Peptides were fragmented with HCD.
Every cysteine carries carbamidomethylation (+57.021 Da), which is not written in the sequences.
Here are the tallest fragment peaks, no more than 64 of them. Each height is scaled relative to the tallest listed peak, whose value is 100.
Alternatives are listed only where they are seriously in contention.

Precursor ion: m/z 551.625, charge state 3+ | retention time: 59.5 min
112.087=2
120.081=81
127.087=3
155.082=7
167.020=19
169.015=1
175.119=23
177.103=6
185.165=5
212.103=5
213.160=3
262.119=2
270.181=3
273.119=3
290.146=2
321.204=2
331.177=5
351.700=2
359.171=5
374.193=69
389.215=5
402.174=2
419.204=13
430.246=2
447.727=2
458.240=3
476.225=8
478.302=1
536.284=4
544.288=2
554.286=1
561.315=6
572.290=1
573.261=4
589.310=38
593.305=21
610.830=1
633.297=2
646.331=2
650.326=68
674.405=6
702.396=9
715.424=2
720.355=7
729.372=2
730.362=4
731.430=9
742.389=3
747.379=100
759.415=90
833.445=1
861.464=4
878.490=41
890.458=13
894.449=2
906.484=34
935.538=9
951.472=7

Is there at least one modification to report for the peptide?
Negative.

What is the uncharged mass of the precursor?
It is 1651.853 Da, since (m/z − 1.00728) × 3 gives that value.

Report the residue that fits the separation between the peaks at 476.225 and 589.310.
The step is 113.085; leucine or isoleucine (L/I) has residue mass 113.084 and matches it.

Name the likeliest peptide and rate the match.
RFDGLLGFPGGFVDR - near certain

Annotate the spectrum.
112.09 (imm R-NH3), 120.08 (imm F), 127.09 (int. PG-CO), 155.08 (int. PG), 175.12 (y1), 212.10 (int. PGG), 262.12 (int. GGF), 273.12 (y2-NH3), 290.15 (y2), 351.70 (b6(2+)), 359.17 (int. GFPG), 374.19 (y7(2+)), 389.22 (y3), 402.17 (b3-NH3), 419.20 (b3), 447.73 (y8(2+)), 458.24 (int. PGGFV), 476.23 (b4), 536.28 (y4), 561.32 (a5), 589.31 (b5), 593.31 (y5), 633.30 (y6-NH3), 650.33 (y6), 702.40 (b6), 729.37 (y7-H2O), 742.39 (b7-NH3), 747.38 (y7), 759.42 (b7), 878.49 (a8), 894.45 (y8), 906.48 (b8), 951.47 (y9)

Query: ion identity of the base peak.
The peak at m/z 747.379 is the ion y7, which here means the last 7 residues (PGGFVDR), charge 1+.

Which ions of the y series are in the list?
y1, y2, y3, y4, y5, y6, y7, y8 and y9.

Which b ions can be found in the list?
b3, b4, b5, b6, b7 and b8.

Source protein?
Tudor-interacting repair regulator protein (NUDT16L1, Q9BRJ7), residues 55 to 69.